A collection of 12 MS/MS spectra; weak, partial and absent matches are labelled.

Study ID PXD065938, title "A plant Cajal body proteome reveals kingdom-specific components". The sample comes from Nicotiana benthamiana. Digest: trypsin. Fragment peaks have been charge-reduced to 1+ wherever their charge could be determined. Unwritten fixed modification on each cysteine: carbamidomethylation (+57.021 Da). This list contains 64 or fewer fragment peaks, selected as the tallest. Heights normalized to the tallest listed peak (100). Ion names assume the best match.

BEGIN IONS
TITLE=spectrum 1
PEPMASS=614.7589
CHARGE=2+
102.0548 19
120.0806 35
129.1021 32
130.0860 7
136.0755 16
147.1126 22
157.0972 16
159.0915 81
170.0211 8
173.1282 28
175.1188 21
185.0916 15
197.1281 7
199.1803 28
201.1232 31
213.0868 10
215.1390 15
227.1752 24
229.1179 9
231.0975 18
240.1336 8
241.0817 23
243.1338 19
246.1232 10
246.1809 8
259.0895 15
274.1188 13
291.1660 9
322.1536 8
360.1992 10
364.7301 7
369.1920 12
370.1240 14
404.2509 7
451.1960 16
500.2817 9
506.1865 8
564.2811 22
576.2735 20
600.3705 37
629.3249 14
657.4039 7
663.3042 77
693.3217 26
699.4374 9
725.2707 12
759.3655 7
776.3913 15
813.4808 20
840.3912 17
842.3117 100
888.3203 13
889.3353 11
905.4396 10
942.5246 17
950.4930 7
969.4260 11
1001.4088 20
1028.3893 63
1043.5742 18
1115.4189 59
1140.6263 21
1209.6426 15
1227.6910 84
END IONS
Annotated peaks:
mz,ion
102.0548,a1
120.0806,F immonium
175.1188,y1
231.0975,a2
241.0817,b2-H2O
259.0895,b2
322.1536,y2
370.1240,b3-H2O
451.1960,y3
500.2817,y4-CH4SO
564.2811,y4
629.3249,y5-CH4SO
693.3217,y5
776.3913,y6-CH4SO
840.3912,y6
905.4396,y7-CH4SO
969.4260,y7
Possible peptides:
  EEEFELEM[Oxidation]R selected as M+1 (confidence 0.90)
Modified residues: oxidation on M8
Formula: C51H78N12O21S
Calculated monoisotopic mass: 1226.5125 Da
Intensity explained: 21%
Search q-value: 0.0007

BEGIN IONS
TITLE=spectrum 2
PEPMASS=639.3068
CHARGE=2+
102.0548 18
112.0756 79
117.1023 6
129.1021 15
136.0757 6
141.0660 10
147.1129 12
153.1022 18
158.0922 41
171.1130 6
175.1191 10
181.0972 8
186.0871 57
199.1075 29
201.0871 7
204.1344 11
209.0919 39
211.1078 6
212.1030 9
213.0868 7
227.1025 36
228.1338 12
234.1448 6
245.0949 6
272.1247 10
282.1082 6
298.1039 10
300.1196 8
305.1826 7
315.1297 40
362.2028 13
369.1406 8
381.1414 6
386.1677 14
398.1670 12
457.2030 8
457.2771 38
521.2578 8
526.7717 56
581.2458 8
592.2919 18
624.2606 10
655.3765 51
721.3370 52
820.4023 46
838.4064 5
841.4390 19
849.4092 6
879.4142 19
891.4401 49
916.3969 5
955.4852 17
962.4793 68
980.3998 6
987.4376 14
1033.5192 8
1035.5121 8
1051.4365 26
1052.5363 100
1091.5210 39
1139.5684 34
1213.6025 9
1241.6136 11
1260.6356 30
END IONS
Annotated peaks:
mz,ion
102.0548,E immonium
129.1021,y1-H2O
147.1129,y1
158.0922,a2
186.0871,b2
272.1247,int. AEA
298.1039,b3-NH3
305.1826,y3
315.1297,b3
369.1406,b4-NH3
386.1677,b4
457.2030,b5
521.2578,y5
592.2919,y6
721.3370,y7
820.4023,y8
891.4401,y9
962.4793,y10
1091.5210,y11
Possible peptides:
  NAEAAVEASESAK selected as M+1 (confidence 0.99)
Modified residues: none
Formula: C51H85N15O23
Calculated monoisotopic mass: 1275.5943 Da
Intensity explained: 38%
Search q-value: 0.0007

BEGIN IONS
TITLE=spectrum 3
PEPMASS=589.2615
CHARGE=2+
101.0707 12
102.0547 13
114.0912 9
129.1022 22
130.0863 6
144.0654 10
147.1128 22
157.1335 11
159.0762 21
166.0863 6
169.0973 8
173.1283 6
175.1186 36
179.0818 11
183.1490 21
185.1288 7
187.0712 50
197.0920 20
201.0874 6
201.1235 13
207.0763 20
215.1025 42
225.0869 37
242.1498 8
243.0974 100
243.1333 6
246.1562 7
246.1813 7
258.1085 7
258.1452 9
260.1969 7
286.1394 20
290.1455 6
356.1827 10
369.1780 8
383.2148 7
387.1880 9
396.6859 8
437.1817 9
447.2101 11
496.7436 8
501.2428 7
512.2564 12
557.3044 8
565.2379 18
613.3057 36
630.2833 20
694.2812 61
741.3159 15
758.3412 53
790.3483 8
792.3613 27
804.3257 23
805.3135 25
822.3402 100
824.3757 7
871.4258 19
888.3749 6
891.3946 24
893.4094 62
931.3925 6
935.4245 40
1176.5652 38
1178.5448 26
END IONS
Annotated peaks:
mz,ion
101.0707,Q immonium
102.0547,E immonium
144.0654,a1
157.1335,int. AI-CO
175.1186,y1
185.1288,int. AI
215.1025,a2
225.0869,b2-H2O
242.1498,int. IQ
243.0974,b2
258.1085,int. QE
290.1455,y2
356.1827,b3
437.1817,y3
501.2428,y4-CH4SO
565.2379,y4
630.2833,y5-CH4SO
694.2812,y5
758.3412,y6-CH4SO
804.3257,y6-H2O
805.3135,y6-NH3
822.3402,y6
824.3757,b7-CH4SO
871.4258,y7-CH4SO
888.3749,b7
935.4245,y7
Possible peptides:
  [Acetyl]-EAIQEQM[Oxidation]DR (confidence 0.80)

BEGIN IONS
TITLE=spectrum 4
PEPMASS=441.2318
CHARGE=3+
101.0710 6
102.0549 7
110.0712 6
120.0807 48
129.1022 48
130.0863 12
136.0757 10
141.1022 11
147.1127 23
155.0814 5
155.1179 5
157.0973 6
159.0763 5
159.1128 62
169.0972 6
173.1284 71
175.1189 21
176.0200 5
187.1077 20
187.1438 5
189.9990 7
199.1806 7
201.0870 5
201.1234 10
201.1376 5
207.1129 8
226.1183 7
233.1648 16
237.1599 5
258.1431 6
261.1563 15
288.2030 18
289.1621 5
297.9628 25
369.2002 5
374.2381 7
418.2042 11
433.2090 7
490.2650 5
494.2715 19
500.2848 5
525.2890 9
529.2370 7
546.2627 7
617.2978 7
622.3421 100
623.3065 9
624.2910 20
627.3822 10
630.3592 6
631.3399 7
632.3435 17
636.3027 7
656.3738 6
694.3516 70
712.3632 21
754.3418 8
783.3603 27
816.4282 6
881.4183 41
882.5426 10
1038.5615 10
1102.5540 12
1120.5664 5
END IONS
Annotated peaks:
mz,ion
102.0549,E immonium
129.1022,y1-H2O
130.0863,y1-NH3
147.1127,y1
173.1284,a2
201.1234,b2
261.1563,y2
374.2381,y3
1102.5540,y9-H2O
1120.5664,y9
Possible peptides:
  SIEDKM[Oxidation]NLLNK selected as M+1 (confidence 0.45)

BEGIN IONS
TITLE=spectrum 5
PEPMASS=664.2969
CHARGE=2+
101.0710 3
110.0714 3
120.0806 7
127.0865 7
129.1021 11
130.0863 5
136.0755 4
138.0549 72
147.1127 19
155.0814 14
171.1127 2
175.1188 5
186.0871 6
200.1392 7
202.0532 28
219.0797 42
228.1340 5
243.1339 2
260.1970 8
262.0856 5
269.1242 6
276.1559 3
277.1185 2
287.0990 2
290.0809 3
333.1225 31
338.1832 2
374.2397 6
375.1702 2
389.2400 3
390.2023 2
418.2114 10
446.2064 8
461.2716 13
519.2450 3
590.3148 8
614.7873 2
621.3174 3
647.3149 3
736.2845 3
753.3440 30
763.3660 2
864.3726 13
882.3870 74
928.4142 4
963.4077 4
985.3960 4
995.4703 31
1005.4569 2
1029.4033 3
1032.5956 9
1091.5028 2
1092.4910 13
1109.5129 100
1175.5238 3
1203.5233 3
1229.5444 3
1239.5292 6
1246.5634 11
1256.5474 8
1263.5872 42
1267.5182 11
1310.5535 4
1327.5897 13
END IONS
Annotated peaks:
mz,ion
129.1021,y1-H2O
130.0863,y1-NH3
147.1127,y1
155.0814,b2-CH4SO
200.1392,int. NL-CO
219.0797,b2
228.1340,int. NL
243.1339,int. LE
260.1970,y2
262.0856,int. M[Oxidation]N
269.1242,b3-CH4SO
333.1225,b3
374.2397,y3
375.1702,int. M[Oxidation]NL
418.2114,a4
446.2064,b4
461.2716,y4
590.3148,y5
753.3440,y6
864.3726,y7-H2O
882.3870,y7
995.4703,y8
1091.5028,y9-H2O
1092.4910,y9-NH3
1109.5129,y9
1239.5292,y10-NH3
1256.5474,y10
1327.5897,precursor
Possible peptides:
  AM[Oxidation]NLEM[Dioxidation]ESNLK (confidence 0.90)
Modified residues: oxidation on M2 and dioxidation on M6
Formula: C52H90N14O22S2
Calculated monoisotopic mass: 1326.5796 Da
Intensity explained: 64%
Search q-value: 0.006

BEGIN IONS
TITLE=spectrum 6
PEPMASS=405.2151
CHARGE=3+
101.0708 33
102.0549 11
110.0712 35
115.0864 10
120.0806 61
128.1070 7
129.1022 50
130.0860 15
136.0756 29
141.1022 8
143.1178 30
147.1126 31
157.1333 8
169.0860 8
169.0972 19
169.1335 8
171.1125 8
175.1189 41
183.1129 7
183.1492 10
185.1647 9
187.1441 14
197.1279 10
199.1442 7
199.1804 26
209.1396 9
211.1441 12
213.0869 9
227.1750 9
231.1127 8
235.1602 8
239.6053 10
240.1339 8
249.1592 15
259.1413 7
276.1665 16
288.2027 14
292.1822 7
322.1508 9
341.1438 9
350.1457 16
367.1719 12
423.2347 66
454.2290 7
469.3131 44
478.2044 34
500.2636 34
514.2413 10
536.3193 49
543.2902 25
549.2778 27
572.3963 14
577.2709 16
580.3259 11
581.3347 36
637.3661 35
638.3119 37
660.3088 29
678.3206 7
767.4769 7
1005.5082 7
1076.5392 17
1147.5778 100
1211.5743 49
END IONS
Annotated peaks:
mz,ion
101.0708,Q immonium
102.0549,E immonium
110.0712,H immonium
120.0806,F immonium
175.1189,y1
213.0869,b2
239.6053,b4^2
259.1413,y2-NH3
276.1665,y2
322.1508,a3
350.1457,b3
423.2347,y3
478.2044,b4
536.3193,y4
549.2778,a5
577.2709,b5
637.3661,y5
660.3088,b6-H2O
678.3206,b6
Possible peptides:
  [Delta:H(2)C(2)]-EGHQVTLFTR (confidence 0.80)

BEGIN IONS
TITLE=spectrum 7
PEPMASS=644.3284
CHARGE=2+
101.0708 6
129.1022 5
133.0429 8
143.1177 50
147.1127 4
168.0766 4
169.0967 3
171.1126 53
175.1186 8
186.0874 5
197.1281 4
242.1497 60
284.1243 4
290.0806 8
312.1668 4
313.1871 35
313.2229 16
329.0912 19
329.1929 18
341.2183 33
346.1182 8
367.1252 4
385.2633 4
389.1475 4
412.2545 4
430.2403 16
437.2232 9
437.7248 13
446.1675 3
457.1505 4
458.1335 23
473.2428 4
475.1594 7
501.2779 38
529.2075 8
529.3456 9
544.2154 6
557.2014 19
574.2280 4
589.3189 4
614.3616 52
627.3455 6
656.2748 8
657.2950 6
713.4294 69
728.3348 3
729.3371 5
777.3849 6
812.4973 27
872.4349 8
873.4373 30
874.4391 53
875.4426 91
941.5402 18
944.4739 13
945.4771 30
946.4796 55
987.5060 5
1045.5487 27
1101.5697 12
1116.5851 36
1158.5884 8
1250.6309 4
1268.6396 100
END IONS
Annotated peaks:
mz,ion
101.0708,a1
133.0429,C(cam) immonium
168.0766,b2-H2O
175.1186,y1
186.0874,b2
312.1668,y3-NH3
329.0912,b3-NH3
329.1929,y3
346.1182,b3
389.1475,int. CEV
430.2403,y4
446.1675,int. GCEV
457.1505,b4-H2O
458.1335,b4-NH3
475.1594,b4
501.2779,y5
557.2014,b5-NH3
574.2280,b5
614.3616,y6
656.2748,b6-NH3
713.4294,y7
812.4973,y8
941.5402,y9
1101.5697,y10
1158.5884,y11
Possible peptides:
  QGCEVVIATPGR selected as M+1 (confidence 0.99)
Modified residues: only the fixed ones
Formula: C53H91N17O18S
Calculated monoisotopic mass: 1285.6449 Da
Intensity explained: 32%
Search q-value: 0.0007

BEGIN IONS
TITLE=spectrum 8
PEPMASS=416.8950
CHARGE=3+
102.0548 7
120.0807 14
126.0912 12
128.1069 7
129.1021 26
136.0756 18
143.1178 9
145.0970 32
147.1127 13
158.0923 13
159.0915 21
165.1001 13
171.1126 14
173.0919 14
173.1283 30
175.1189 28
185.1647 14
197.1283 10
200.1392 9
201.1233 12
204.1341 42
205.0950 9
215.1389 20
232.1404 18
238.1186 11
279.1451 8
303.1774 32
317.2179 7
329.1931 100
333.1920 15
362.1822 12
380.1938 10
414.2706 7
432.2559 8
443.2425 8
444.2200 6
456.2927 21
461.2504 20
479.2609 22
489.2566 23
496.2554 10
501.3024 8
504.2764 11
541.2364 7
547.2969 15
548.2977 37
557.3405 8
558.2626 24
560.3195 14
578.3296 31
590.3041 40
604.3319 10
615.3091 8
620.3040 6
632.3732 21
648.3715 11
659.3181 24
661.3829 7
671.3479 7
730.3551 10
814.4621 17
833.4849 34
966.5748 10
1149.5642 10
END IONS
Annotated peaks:
mz,ion
158.0923,y1-NH3
165.1001,y3^2
175.1189,y1
232.1404,y2
279.1451,b2
329.1931,y3
362.1822,b3-H2O
380.1938,b3
444.2200,y4
461.2504,b4-H2O
479.2609,b4
541.2364,y5-NH3
558.2626,y5
560.3195,b5-H2O
578.3296,b5
671.3479,y6
Possible peptides:
  [Acetyl]-VHTVVLNDPGR (confidence 0.90)
Modified residues: acetylation on the N-terminus
Formula: C54H89N17O17
Calculated monoisotopic mass: 1247.6622 Da
Intensity explained: 30%
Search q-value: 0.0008

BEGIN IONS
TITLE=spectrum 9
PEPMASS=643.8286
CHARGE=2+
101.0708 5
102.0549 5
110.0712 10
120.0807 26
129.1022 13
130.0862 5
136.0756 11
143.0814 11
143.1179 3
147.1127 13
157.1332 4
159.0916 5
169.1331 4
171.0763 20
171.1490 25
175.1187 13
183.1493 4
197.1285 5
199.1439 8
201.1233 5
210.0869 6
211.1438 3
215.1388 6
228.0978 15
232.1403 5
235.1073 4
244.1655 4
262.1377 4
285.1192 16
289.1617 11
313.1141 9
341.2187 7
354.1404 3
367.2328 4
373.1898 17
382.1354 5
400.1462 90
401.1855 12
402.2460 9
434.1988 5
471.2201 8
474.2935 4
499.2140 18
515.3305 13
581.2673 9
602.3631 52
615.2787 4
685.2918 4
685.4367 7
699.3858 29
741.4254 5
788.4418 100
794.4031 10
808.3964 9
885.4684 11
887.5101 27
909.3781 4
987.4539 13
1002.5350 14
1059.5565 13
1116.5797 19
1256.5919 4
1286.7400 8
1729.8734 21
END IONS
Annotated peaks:
mz,ion
143.0814,a2
159.0916,W immonium
171.0763,b2
175.1187,y1
201.1233,int. SL
210.0869,b3-H2O
228.0978,b3
285.1192,b4
289.1617,y2
341.2187,int. LLN
373.1898,int. VWS
382.1354,b5-H2O
400.1462,b5
402.2460,y3
471.2201,a6
499.2140,b6
515.3305,y4
602.3631,y5
685.2918,b7
788.4418,y6
887.5101,y7
1002.5350,y8
1059.5565,y9
1116.5797,y10
Possible peptides:
  [Delta:H(2)C(2)]-SGGGDVWSLLNR (confidence 0.90)
Modified residues: an acetaldehyde adduct on the N-terminus
Calculated monoisotopic mass: 1285.6415 Da
Intensity explained: 60%
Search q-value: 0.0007

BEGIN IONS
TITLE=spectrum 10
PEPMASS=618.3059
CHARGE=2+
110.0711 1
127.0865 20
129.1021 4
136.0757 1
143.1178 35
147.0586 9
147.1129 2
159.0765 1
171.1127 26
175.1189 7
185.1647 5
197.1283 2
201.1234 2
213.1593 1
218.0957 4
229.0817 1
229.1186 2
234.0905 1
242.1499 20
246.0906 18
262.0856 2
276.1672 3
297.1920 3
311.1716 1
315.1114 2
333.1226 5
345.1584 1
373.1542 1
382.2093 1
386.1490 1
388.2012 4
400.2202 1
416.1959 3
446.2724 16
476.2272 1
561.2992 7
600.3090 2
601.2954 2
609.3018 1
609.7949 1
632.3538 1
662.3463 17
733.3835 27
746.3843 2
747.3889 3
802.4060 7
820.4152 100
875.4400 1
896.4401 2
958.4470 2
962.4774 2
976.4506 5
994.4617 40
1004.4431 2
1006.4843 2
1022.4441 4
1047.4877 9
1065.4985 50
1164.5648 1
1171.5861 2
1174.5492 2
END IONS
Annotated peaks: no ion series assigned
Possible peptides: none found

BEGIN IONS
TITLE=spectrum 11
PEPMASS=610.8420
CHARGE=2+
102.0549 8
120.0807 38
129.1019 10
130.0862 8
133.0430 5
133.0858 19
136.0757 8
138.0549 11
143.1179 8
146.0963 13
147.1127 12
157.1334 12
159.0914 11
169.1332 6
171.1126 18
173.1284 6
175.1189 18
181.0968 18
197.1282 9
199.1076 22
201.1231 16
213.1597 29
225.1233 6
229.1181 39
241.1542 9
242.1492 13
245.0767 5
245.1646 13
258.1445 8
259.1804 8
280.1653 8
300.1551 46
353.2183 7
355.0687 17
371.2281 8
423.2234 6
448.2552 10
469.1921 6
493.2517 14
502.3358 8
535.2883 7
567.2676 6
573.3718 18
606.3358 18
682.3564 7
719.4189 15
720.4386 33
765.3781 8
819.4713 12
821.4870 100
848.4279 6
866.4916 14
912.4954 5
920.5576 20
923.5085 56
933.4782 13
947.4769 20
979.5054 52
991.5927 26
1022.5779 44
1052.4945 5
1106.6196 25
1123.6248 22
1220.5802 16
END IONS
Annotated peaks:
mz,ion
120.0807,F immonium
171.1126,a2
175.1189,y1
181.0968,b2-H2O
199.1076,b2
258.1445,int. TVG
280.1653,b3-H2O
493.2517,y4
606.3358,y5
719.4189,y6
866.4916,y7
923.5085,y8
1022.5779,y9
1123.6248,y10
Possible peptides:
  PTVGFLLGNFR (confidence 0.99)
Modified residues: none
Formula: C58H89N15O14
Calculated monoisotopic mass: 1219.6713 Da
Intensity explained: 29%
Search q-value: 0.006

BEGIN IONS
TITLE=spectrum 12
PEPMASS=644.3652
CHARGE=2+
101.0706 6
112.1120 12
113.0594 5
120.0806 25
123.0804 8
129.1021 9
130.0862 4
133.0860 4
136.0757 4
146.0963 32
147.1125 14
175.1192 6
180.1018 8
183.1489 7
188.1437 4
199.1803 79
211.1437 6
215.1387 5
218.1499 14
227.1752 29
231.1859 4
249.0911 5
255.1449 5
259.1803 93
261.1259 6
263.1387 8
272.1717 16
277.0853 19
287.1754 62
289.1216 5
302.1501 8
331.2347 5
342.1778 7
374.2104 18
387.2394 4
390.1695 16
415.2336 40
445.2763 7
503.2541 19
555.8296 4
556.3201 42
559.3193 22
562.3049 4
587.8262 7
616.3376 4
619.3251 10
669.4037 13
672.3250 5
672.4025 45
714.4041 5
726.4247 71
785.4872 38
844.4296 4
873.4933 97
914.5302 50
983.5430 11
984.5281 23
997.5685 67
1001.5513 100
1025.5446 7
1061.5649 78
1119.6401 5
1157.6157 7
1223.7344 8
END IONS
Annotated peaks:
mz,ion
101.0706,Q immonium
112.1120,a1
120.0806,F immonium
175.1192,y1
183.1489,int. IP-CO
211.1437,int. IP
255.1449,y2-NH3
259.1803,a2
272.1717,y2
287.1754,b2
387.2394,a3
415.2336,b3
556.3201,y6
562.3049,b4
619.3251,b5
669.4037,y7
714.4041,b6-H2O
726.4247,y8
873.4933,y9
984.5281,y10-NH3
1001.5513,y10
Possible peptides:
  [Delta:H(2)C(2)]-IFQFGLGGGIPR (confidence 0.55)